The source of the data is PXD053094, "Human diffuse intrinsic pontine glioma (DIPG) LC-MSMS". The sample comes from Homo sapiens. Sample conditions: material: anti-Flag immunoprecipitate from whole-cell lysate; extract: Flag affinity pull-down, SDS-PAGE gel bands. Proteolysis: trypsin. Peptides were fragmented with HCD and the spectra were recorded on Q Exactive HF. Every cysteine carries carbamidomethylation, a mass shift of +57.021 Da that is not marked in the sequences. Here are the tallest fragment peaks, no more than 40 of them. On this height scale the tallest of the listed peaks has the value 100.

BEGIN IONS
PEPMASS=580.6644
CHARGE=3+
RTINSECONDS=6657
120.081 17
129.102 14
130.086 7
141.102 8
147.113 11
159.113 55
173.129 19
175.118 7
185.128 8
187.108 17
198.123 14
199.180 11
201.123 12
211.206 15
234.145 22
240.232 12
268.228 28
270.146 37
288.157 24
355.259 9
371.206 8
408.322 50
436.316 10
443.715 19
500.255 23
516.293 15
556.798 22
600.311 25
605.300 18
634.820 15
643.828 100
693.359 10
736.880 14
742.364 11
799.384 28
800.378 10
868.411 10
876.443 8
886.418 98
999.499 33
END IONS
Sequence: (myr)-GSVSSLISGHSFHSK, fairly confident
Molecular formula: C80H130N20O23
Monoisotopic mass: 1738.9618 Da
Source protein: Leucine zipper putative tumor suppressor 1 (LZTS1, Q9Y250)
Stretches of unproven order: S11-F12
Peak labels: 120.081 -> imm F, 129.102 -> y1-H2O, 130.086 -> y1-NH3, 147.113 -> y1, 159.113 -> internal-SV-CO, 173.129 -> internal-SL-CO, 187.108 -> internal-SV, 201.123 -> internal-SL, 234.145 -> y2, 240.232 -> a1, 268.228 -> b1, 270.146 -> internal-SSL-H2O, 288.157 -> internal-SSL, 355.259 -> b2, 371.206 -> y3, 436.316 -> b3-H2O, 443.715 -> y8^2, 500.255 -> y9^2, 556.798 -> y10^2, 600.311 -> y11^2, 605.300 -> y5, 634.820 -> y12-H2O^2, 643.828 -> y12^2, 693.359 -> y13^2, 736.880 -> y14^2, 742.364 -> y6, 799.384 -> y7, 868.411 -> y8-H2O, 886.418 -> y8, 999.499 -> y9